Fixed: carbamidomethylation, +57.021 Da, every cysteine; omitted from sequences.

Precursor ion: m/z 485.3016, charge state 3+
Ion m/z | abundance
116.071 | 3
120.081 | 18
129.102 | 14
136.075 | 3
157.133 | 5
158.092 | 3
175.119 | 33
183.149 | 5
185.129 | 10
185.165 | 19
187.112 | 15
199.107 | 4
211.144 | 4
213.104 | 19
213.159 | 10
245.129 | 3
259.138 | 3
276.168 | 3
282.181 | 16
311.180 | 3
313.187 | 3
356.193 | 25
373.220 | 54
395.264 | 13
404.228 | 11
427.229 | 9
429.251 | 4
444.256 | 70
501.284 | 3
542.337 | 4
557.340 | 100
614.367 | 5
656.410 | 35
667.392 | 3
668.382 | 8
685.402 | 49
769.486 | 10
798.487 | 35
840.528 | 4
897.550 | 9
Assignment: KQFPLALVLAPTR [high]
Chemical formula: C69H116N18O16; Calculated mass: 1452.8817 Da; Backbone bonds with an ion: 10 of 12; Precursor neutral mass: 1452.883 Da; Residues whose order the peaks leave open: K1-F3
Labelled peaks:
b2-H2O++: 120.081
int LA-CO: 157.133
y1-NH3+: 158.092
y1+: 175.119
int PL-CO: 183.149
int LA: 185.129
int LV-CO: 185.165
y3++: 187.112
int PT: 199.107
int PL: 211.144
int LV: 213.159
int FP: 245.129
y2-NH3+: 259.138
y2+: 276.168
int PLA: 282.181
y3-NH3+: 356.193
y3+: 373.220
int PLAL: 395.264
b3+: 404.228
y4-NH3+: 427.229
int FPLA: 429.251
y4+: 444.256
b4+: 501.284
y5+: 557.340
b5+: 614.367
y6+: 656.410
b6-H2O+: 667.392
b6-NH3+: 668.382
b6+: 685.402
y7+: 769.486
b7+: 798.487
y8+: 840.528
b8+: 897.550

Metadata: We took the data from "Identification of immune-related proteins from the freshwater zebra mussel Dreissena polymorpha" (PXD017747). The origin of the sample is Dreissena polymorpha. The sample was digested using trypsin. The mass spectrometer was Q Exactive HF.